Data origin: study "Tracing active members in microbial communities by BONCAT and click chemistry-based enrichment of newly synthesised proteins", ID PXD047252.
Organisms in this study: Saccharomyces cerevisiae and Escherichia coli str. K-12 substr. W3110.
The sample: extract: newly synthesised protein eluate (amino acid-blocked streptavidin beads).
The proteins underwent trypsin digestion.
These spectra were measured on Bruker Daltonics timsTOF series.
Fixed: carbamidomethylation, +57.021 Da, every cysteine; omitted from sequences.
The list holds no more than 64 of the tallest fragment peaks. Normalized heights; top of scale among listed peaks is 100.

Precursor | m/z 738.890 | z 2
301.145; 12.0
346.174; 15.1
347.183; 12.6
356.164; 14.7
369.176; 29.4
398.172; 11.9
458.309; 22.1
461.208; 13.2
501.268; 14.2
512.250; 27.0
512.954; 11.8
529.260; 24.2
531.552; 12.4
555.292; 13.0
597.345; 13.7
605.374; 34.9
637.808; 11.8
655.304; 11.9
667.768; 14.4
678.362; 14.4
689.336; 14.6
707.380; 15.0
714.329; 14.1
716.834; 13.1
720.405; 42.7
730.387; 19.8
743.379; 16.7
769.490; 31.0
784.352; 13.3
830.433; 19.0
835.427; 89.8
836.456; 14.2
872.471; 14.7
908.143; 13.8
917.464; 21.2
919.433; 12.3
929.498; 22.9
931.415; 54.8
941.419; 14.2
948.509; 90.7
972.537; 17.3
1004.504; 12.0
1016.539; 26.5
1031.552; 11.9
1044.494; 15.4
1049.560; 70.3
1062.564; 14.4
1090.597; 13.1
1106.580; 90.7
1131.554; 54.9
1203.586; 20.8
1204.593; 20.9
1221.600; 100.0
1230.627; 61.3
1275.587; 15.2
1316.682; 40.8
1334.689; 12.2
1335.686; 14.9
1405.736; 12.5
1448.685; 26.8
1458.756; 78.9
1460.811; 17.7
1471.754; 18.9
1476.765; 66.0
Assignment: AALDGTLDDFIVAR
Conf.: 99%
Other candidates: none
Modifications: none | Formula: C65H105N17O22 | Monoisotopic mass: 1475.7620 Da | Share of listed intensity explained: 45% | Backbone bonds with an ion: 10 of 13 | Neutral mass: 1475.765 Da | Cleavage: one end was not made by the enzyme | Order not fixed by the main ion series: I11-R14
What each peak is:
- y11, 1221.60
- y8, 948.51
- y10, 1106.58
- y7, 835.43
- y9, 1049.56
- precursor, 1476.77
- y6, 720.41
- y12-H2O, 1316.68
- y5, 605.37
- b6, 529.26
- y4, 458.31
- y11-H2O iso1, 1204.59
- y11-H2O, 1203.59
- y12 iso1, 1335.69
- a6, 501.27
- y13, 1405.74
- y12, 1334.69
- y9-H2O, 1031.55